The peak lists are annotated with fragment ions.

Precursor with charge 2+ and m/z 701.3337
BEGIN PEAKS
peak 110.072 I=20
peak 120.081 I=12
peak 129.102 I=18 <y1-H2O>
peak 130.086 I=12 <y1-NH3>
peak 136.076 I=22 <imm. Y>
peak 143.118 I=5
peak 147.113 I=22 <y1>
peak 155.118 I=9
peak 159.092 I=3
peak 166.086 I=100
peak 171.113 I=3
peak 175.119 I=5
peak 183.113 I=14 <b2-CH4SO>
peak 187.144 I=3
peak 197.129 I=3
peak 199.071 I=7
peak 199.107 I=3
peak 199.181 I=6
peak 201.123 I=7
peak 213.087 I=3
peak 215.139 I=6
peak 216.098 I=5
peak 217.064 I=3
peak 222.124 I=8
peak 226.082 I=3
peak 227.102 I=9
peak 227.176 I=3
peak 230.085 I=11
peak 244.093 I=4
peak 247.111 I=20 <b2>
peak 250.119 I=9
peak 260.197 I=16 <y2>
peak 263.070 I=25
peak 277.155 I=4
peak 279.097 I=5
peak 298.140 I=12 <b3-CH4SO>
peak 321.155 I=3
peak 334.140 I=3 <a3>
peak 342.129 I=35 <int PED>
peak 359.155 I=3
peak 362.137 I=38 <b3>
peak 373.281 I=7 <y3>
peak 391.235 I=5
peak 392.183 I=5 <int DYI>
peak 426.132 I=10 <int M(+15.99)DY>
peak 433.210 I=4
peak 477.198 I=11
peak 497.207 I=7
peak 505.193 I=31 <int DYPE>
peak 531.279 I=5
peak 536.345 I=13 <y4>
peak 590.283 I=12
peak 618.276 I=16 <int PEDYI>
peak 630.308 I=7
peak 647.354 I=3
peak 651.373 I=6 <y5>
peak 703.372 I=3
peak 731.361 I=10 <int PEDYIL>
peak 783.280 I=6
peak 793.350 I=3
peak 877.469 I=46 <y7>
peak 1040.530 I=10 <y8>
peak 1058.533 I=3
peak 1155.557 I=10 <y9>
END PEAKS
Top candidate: VM(+15.99)DYPEDYILK, probability 99%
Modifications: oxidation on M2 | Molecular formula: C64H96N12O21S | Monoisotopic mass: 1400.6534 Da | Share of listed intensity explained: 51% | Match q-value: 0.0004 | Measured neutral mass: 1400.653 Da | Order not shown by the fragments: V1-M2, P5-E6

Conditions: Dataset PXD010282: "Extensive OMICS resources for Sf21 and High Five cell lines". Species in the dataset: Spodoptera frugiperda and Trichoplusia ni. Conditions of this sample: strain: Sf21; material: cells; extract: tryptic peptides, high pH reversed-phase prefractionated; method: MaxQuant Andromeda peak list, HCD FTMS. The digestion used trypsin. Peaks come from MaxQuant's processed lists, in which most multiply charged fragments are given as 1+.